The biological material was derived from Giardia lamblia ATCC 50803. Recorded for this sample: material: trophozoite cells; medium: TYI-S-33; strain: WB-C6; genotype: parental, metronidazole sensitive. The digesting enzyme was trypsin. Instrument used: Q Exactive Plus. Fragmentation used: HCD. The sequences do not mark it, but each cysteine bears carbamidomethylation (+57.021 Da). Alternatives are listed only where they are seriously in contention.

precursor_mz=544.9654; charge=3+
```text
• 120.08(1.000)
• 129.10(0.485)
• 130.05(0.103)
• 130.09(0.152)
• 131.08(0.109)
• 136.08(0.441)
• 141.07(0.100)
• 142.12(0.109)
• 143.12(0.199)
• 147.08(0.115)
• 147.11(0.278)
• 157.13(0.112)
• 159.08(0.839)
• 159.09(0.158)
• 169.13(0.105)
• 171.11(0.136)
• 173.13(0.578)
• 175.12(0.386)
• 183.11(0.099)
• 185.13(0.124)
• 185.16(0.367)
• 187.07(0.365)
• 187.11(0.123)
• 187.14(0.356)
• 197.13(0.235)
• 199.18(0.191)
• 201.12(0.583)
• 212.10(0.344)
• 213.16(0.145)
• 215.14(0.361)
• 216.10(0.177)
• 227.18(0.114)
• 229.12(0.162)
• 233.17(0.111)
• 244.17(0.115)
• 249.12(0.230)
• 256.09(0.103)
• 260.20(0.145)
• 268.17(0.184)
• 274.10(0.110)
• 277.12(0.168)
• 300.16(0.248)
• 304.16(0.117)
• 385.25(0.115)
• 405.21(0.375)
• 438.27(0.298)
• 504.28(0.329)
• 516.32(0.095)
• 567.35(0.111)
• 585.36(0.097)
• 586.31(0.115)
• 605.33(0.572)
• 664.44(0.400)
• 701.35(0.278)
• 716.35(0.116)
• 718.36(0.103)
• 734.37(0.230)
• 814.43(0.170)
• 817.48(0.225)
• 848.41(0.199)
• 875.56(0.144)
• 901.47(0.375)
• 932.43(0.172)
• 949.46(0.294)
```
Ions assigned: y5 = 605.33, y1 = 175.12, y3 = 405.21, b2 = 215.14, a2 = 187.14, y4 = 504.28, y8 = 949.46, b2-H2O = 197.13, y6 = 734.37, y7 = 848.41, b3-H2O = 268.17, y8-NH3 = 932.43, y2 = 304.16, y6-H2O = 716.35, b4 = 385.25, b6-H2O = 567.35, b6 = 585.36
Potential peptides:
#1 LTAVSLVTNETVTER (0.99)
PTMs: none; Molecular formula: C69H121N19O26; Monoisotopic mass: 1631.8730 Da; Mass error: +0.8 ppm; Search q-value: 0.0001; Source protein: NADH oxidase (GL50803_0033769, A0A644EYY1); Position in protein: 89-103; Observed mass: 1631.874 Da